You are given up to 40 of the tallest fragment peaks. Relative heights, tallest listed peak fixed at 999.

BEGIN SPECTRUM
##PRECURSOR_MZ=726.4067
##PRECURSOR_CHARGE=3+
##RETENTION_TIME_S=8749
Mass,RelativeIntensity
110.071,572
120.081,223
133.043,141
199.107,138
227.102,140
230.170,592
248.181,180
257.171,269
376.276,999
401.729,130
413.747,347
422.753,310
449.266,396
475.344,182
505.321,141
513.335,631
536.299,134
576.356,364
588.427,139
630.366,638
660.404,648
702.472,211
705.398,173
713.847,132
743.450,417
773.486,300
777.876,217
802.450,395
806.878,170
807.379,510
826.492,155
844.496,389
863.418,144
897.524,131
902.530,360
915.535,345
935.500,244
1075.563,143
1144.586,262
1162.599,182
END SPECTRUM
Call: (tmt)-SLAELTAC(cam)SIELFHK(tmt), probability 99%
Chemical formula: C92[13C]8H163N21[15N]2O28S | Precursor mass error: +0.7 ppm | Intensity explained: 61% | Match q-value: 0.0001 | Protein match: Family with sequence similarity 114 member A2 (FAM114A2, A0ABI7X1I5) | Location: 456-470 | Organism: Felis catus | Neutral mass: 2176.198 Da | Residues whose order the peaks leave open: S1-E4
Peak labels: 376.28 y1 +K(tmt), 513.34 y2 +H, 257.17 y2 2+, 660.40 y3 +F, 773.49 y4 +L, 902.53 y5 +E, 630.37 b4, 743.45 b5 +L, 844.50 b6 +T, 915.54 b7 +A, 1075.56 b8 +C(cam), 1162.60 b9 +S, 826.49 b6-H2O, 897.52 b7-H2O, 1144.59 b9-H2O, 110.07 imm(H), 120.08 imm(F), 133.04 imm(C(cam)), 230.17 cleaved tag

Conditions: The sample originates from Felis catus. Sample details: material: kidney medulla. Digestion enzyme: trypsin. Acquisition was done on Orbitrap Fusion Lumos.